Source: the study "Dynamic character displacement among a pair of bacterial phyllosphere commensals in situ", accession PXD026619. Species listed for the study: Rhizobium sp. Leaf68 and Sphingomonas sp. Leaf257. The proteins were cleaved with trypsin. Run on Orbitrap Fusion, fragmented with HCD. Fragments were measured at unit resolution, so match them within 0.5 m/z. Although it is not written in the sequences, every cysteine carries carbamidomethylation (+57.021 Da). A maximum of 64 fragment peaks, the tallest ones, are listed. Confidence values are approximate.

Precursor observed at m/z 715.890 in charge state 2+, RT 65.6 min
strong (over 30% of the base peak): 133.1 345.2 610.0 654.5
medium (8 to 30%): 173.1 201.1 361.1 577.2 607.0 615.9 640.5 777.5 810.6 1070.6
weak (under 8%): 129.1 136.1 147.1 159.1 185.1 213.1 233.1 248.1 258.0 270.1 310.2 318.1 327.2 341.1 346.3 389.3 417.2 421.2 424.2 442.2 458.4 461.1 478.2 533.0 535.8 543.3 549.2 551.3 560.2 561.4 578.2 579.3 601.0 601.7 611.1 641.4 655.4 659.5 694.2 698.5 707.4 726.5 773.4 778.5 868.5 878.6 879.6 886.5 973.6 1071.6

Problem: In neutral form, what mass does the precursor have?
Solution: 1429.765 Da, obtained as 2 × (m/z − 1.00728).

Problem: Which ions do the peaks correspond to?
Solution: 345.2 is y3+, 654.5 is y6+, 615.9 is y11++, 173.1 is a2+, 1070.6 is y10+, 607.0 is y11-H2O++, 361.1 is b3+, 777.5 is b7+, 810.6 is y8+, 201.1 is b2+, 535.8 is y10++, 1071.6 is y10+ 13C, 655.4 is y6+ 13C, 147.1 is y1+, 327.2 is y3-H2O+, 248.1 is y2+, 778.5 is b7+ 13C, 136.1 is Imm-Y, 129.1 is y1-H2O+

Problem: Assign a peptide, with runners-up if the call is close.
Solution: TVCPYGVPVIPTK (confidence 99%)

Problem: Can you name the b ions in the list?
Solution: b2, b3 and b7.

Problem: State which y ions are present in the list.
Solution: y1, y2, y3, y6, y8, y10 and y11.